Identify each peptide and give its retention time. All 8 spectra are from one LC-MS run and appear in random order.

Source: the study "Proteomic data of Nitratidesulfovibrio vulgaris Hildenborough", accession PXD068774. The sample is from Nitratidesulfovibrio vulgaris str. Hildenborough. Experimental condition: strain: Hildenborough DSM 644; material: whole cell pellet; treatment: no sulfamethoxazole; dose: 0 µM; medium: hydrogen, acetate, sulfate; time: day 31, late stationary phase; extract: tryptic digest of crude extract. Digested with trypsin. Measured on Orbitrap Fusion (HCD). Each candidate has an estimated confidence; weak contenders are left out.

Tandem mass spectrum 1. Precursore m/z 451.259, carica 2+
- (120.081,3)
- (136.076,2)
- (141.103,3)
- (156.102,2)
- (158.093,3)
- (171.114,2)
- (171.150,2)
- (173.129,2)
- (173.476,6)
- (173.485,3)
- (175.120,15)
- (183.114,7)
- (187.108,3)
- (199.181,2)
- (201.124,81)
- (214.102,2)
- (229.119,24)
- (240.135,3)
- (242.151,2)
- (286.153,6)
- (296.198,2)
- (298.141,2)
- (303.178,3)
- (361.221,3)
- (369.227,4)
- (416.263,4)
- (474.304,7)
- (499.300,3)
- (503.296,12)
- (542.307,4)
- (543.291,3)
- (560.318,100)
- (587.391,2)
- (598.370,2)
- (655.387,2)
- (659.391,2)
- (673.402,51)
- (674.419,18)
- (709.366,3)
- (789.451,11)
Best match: DLIGSLQR
Estimated confidence: 0.99
Competing matches: none close
Fragment assignments: 158.093 -> y1-17 | 171.114 -> internal-IG | 175.120 -> y1 | 201.124 -> a2 | 229.119 -> b2 | 242.151 -> internal-LQ | 286.153 -> y2-17 | 303.178 -> y2 | 416.263 -> y3 | 503.296 -> y4 | 542.307 -> y5-18 | 543.291 -> y5-17 | 560.318 -> y5 | 655.387 -> y6-18 | 673.402 -> y6
Likely co-fragmented peptide: IDSILSVR (2+, m/z 451.77): 361.221 -> y3 | 474.304 -> y4 | 587.391 -> y5 | 674.419 -> y6 | 789.451 -> y7
Eluted at 48.0 min

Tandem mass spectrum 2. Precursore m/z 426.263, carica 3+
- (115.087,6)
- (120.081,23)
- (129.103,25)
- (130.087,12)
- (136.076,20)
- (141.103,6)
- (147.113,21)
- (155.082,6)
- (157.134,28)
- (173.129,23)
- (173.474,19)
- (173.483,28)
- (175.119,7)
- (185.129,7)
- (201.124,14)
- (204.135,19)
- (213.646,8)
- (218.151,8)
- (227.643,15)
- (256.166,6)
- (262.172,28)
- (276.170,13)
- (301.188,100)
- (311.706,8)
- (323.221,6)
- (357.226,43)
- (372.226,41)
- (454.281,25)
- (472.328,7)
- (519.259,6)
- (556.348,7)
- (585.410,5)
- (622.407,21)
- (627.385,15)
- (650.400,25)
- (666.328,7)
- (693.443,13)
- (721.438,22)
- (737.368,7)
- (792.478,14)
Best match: SLRPPVAAIAPGK
Estimated confidence: 0.99
Competing matches: none close
Fragment assignments: 129.103 -> y1-18 | 130.087 -> y1-17 | 147.113 -> y1 | 155.082 -> internal-PG | 157.134 -> internal-AI-28 | 173.129 -> a2 | 185.129 -> internal-AI | 201.124 -> b2 | 204.135 -> y2 | 227.643 -> b4^2+ | 256.166 -> internal-AAI | 276.170 -> b5^2+ | 301.188 -> y3 | 357.226 -> b3 | 372.226 -> y4 | 454.281 -> b4 | 556.348 -> y6 | 622.407 -> a6 | 627.385 -> y7 | 650.400 -> b6 | 693.443 -> a7 | 721.438 -> b7 | 792.478 -> b8
Eluted at 59.6 min

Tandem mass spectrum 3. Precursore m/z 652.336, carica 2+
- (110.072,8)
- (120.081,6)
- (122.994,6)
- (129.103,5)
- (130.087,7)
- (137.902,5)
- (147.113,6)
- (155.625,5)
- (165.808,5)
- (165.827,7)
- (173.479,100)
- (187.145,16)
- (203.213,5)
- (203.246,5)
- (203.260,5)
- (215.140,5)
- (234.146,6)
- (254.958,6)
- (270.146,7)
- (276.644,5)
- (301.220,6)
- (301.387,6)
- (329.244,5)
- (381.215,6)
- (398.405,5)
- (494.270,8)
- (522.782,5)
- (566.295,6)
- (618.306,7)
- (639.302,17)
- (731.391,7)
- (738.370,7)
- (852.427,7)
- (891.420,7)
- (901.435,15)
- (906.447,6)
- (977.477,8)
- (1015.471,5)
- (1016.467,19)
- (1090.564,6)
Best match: ATSGHDAVLAFSK
Estimated confidence: 0.99
Competing matches: none close
Fragment assignments: 110.072 -> imm H | 120.081 -> imm F | 129.103 -> y1-18 | 130.087 -> y1-17 | 147.113 -> y1 | 234.146 -> y2 | 381.215 -> y3 | 494.270 -> y9^2+ | 522.782 -> y10^2+ | 566.295 -> y11^2+ | 852.427 -> b9
Eluted at 59.2 min

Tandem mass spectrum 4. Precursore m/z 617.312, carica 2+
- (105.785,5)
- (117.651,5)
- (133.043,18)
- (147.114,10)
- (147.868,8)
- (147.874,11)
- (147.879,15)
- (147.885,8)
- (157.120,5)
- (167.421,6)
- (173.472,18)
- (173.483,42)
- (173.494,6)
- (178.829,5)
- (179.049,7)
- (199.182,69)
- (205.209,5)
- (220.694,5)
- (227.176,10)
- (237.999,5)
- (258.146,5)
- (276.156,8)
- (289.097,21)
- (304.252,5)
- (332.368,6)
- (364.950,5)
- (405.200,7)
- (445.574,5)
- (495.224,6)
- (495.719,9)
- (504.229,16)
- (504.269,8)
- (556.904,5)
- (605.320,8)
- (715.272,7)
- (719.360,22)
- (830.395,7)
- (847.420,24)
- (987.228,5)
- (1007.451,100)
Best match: LIC(cam)QNTVEEK
Estimated confidence: 0.99
Competing matches: none close
Fragment assignments: 133.043 -> imm C(cam) | 147.114 -> y1 | 199.182 -> a2 | 227.176 -> b2 | 258.146 -> y2-18 | 276.156 -> y2 | 289.097 -> internal-C(cam)Q | 405.200 -> y3 | 495.224 -> y8-18^2+ | 495.719 -> y8-17^2+ | 504.229 -> y8^2+ | 504.269 -> y4 | 605.320 -> y5 | 719.360 -> y6 | 830.395 -> y7-17 | 847.420 -> y7 | 1007.451 -> y8
Eluted at 26.0 min

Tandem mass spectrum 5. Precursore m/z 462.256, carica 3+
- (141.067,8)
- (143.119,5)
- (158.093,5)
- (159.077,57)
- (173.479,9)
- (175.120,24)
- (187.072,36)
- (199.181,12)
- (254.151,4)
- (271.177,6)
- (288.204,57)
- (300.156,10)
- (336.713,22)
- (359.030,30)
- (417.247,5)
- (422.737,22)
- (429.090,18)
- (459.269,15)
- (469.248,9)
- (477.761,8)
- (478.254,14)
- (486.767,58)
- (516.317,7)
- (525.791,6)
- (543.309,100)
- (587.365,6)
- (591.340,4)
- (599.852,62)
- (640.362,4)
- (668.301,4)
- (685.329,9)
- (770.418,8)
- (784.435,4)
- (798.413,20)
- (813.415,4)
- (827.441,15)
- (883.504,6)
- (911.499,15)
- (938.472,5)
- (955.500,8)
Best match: DALLQGDRVEIR
Estimated confidence: 0.99
Competing matches: none close
Fragment assignments: 158.093 -> y1-17 | 159.077 -> a2 | 175.120 -> y1 | 187.072 -> b2 | 271.177 -> y2-17 | 288.204 -> y2 | 300.156 -> b3 | 336.713 -> y5^2+ | 417.247 -> y3 | 422.737 -> y7^2+ | 477.761 -> y8-18^2+ | 478.254 -> y8-17^2+ | 486.767 -> y8^2+ | 516.317 -> y4 | 543.309 -> y9^2+ | 591.340 -> y10-17^2+ | 599.852 -> y10^2+ | 770.418 -> y6-17 | 827.441 -> y7-17 | 955.500 -> y8-17
Eluted at 66.9 min

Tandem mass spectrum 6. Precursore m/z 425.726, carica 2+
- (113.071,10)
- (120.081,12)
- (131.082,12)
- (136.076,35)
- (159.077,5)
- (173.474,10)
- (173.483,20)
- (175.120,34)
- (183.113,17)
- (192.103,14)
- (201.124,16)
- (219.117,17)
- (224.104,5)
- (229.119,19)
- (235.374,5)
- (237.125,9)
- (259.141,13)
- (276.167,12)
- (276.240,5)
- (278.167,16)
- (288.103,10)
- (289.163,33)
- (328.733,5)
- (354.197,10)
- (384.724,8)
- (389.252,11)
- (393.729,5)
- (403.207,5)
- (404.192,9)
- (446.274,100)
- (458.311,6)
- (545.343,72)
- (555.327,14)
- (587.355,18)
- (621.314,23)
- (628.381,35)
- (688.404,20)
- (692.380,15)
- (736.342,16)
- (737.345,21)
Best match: GTM(ox)VGITR
Estimated confidence: 0.99
Competing matches: none close
Fragment assignments: 131.082 -> a2 | 159.077 -> b2 | 175.120 -> y1 | 259.141 -> y2-17 | 276.167 -> y2 | 288.103 -> b3-18 | 389.252 -> y3 | 393.729 -> parent-64^2+ | 446.274 -> y4 | 545.343 -> y5 | 628.381 -> y6-64 | 692.380 -> y6
Eluted at 25.6 min

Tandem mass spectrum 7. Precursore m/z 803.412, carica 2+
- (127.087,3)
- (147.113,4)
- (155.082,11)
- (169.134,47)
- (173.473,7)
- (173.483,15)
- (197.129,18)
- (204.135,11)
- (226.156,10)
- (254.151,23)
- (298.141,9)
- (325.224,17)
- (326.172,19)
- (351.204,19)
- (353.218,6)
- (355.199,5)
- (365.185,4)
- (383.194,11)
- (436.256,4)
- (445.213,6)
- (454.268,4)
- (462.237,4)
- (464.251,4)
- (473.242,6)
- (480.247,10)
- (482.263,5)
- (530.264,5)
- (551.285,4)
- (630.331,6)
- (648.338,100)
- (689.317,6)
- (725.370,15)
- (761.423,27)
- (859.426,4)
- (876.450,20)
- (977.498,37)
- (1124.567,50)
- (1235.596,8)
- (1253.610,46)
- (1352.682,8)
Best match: VGPVEFTDIPAEFGK
Estimated confidence: 0.99
Competing matches: none close
Fragment assignments: 127.087 -> internal-GP-28 | 147.113 -> y1 | 155.082 -> internal-GP | 169.134 -> internal-PV-28 | 197.129 -> internal-PV | 204.135 -> y2 | 226.156 -> a3 | 254.151 -> b3 | 298.141 -> internal-PAE | 325.224 -> a4 | 326.172 -> internal-PVE | 351.204 -> y3 | 353.218 -> b4 | 383.194 -> internal-GPVE | 445.213 -> internal-PAEF | 454.268 -> a5 | 462.237 -> y4-18 | 464.251 -> b5-18 | 473.242 -> internal-PVEF | 480.247 -> y4 | 482.263 -> b5 | 551.285 -> y5 | 630.331 -> y6-18 | 648.338 -> y6 | 689.317 -> internal-PVEFTD | 725.370 -> y13^2+ | 761.423 -> y7 | 859.426 -> y8-17 | 876.450 -> y8 | 977.498 -> y9 | 1124.567 -> y10 | 1235.596 -> y11-18 | 1253.610 -> y11 | 1352.682 -> y12
Eluted at 85.5 min

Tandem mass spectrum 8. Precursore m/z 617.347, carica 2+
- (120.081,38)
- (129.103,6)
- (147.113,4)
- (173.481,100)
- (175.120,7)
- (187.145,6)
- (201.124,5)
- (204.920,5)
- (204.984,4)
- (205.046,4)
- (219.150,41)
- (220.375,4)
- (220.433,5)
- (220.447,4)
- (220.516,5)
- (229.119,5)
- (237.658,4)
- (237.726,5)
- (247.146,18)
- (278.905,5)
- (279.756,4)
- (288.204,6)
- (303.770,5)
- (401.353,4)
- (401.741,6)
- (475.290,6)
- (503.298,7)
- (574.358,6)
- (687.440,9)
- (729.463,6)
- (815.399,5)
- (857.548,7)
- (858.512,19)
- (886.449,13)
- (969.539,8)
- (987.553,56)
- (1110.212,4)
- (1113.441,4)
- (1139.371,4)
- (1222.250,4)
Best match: FVEELLQTVR
Estimated confidence: 0.99
Competing matches: none close
Fragment assignments: 120.081 -> imm F | 175.120 -> y1 | 201.124 -> internal-TV | 219.150 -> a2 | 229.119 -> internal-VE | 247.146 -> b2 | 503.298 -> y4 | 729.463 -> y6 | 858.512 -> y7 | 969.539 -> y8-18 | 987.553 -> y8
Likely co-fragmented peptide: GGNM(ox)GILVGALSK (2+, m/z 616.84): 147.113 -> y1 | 475.290 -> y5 | 574.358 -> y6 | 687.440 -> y7 | 857.548 -> y9 | 886.449 -> b10
Eluted at 80.2 min